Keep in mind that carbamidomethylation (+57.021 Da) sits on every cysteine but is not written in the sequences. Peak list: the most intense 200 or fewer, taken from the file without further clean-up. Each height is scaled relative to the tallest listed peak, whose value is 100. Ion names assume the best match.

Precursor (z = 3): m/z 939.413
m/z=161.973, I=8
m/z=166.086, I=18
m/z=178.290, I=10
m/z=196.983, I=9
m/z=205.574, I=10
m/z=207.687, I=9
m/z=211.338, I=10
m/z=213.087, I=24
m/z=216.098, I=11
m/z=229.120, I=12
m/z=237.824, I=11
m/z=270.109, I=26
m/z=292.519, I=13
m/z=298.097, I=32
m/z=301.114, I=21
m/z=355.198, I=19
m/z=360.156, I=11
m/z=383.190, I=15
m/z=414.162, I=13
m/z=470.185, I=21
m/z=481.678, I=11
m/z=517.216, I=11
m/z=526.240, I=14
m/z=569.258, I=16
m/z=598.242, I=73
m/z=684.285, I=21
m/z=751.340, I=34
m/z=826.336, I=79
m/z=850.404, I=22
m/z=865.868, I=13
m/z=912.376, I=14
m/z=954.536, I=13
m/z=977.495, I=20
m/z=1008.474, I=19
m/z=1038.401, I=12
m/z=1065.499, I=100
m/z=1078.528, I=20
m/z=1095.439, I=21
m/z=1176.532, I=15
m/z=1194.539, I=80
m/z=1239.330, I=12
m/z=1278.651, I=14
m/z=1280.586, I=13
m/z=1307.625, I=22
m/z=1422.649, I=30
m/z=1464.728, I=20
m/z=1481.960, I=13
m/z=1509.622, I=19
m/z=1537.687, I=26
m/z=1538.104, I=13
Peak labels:
mz,ion
166.09,y1
751.34,y6
850.40,y7
1008.47,y9
1065.50,y10
1194.54,y11
1307.63,y12
1422.65,y13
1537.69,y14
298.10,b2
470.19,b4
598.24,b5
826.34,b7
1038.40,b9
1095.44,b10
1509.62,b14
1176.53,y11-H2O
213.09,PD internal
216.10,GGT internal
229.12,DI internal
270.11,PDG internal
383.19,PDGL internal
569.26,PDGLAD internal
Rank 1: HCTAQPMPDGLADDIEGGTVNARDEF
P(correct): 99%
Other candidates: none in contention
PTMs: only the fixed ones
Bond coverage: 15 of 25
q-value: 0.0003
Protein: Elongation factor 2 (eef-2, P29691)
Location: 597-622
Precursor neutral mass: 2815.217 Da

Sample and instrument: organism=Caenorhabditis elegans. The sample: strain: syp-4::ha(ie29); gfp::cosa-1(meIs8); genotype: HA-tagged SYP-4, GFP-tagged COSA-1; material: meiotic nuclei from germline; time: young adult (48 hours after L1); medium: peptone-enriched nematode growth medium with E. coli OP50; treatment: bait: anti-HA antibody (SYP-4::HA); extract: anti-HA immunoprecipitation, in-gel digestion. The sample was digested using chymotrypsin.